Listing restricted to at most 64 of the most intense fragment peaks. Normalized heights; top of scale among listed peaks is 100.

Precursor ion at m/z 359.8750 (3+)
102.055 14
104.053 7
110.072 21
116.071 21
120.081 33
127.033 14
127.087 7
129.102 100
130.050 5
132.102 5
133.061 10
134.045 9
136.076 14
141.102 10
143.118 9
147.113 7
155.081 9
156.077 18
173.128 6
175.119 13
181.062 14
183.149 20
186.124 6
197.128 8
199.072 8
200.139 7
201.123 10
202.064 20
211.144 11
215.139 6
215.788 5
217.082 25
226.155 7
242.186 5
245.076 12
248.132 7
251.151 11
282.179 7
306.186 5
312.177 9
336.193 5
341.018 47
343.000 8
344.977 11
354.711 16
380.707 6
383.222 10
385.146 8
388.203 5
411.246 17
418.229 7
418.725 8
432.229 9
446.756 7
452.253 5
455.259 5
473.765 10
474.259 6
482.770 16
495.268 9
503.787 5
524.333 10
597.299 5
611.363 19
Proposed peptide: APLAKVIHDN (strong, 90%)
PTMs: none
Formula: C48H80N14O14
Calculated monoisotopic mass: 1076.5978 Da
Precursor mass error: +4.9 ppm
Intensity explained: 11%
Bonds covered: 6 of 9
Neutral mass: 1076.603 Da
Order not fixed by the main ion series: A4-K5, V6-I7, H8-D9
Assigned peaks: 110.072 (immonium H), 133.061 (y1), 141.102 (a2), 282.179 (b3), 336.193 (y9+++), 385.146 (y3), 455.259 (y8++), 495.268 (y9-NH3++), 503.787 (y9++), 597.299 (y5)

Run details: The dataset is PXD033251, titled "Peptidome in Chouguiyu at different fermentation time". Sample source (organism): Siniperca chuatsi. Fish homogenised in 0.01 M HCl, ethanol precipitation of protein, desalting, lyophilisation, Oasis HLB and MCX cleanup; Easy-nLC 1200 C18 90 min gradient, Q Exactive HF-X positive mode, m/z 350-1500, data-dependent top-20 MS/MS. The peptides were analyzed without enzymatic digestion. The fragments were produced by HCD.